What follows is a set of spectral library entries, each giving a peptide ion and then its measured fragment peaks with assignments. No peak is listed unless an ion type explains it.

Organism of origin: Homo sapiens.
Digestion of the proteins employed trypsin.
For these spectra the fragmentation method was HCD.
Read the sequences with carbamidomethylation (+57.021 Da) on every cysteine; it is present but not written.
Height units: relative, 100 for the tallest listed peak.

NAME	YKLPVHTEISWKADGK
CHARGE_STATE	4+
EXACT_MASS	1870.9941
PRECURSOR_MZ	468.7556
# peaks
(110.071, 23%) H immonium
(129.102, 100%) y1-H2O
(136.076, 56%) Y immonium
(159.092, 19%) W immonium
(173.128, 18%) int(IS-CO)
(201.123, 7%) int(IS)
(204.134, 22%) y2
(211.144, 4%) int(LP)
(292.165, 6%) b2
(319.161, 4%) y3
(334.187, 3%) int(PVH)
(390.198, 12%) y4
(489.924, 8%) y13 3+
(518.294, 8%) y5
(527.620, 4%) y14 3+
(564.276, 4%) int(PVHTE)
(567.793, 3%) y10 2+
(627.317, 8%) y11-H2O 2+
(636.323, 11%) y11 2+
(677.361, 5%) int(PVHTEI)
(704.370, 4%) y6
(725.376, 4%) y13-H2O 2+
(734.382, 9%) y13 2+
(791.403, 7%) y7
(904.487, 3%) y8
(1033.530, 3%) y9
(1134.577, 5%) y10
(1150.626, 1%) b10-H2O
(1168.630, 1%) b10
END
Estimated confidence: high, 99%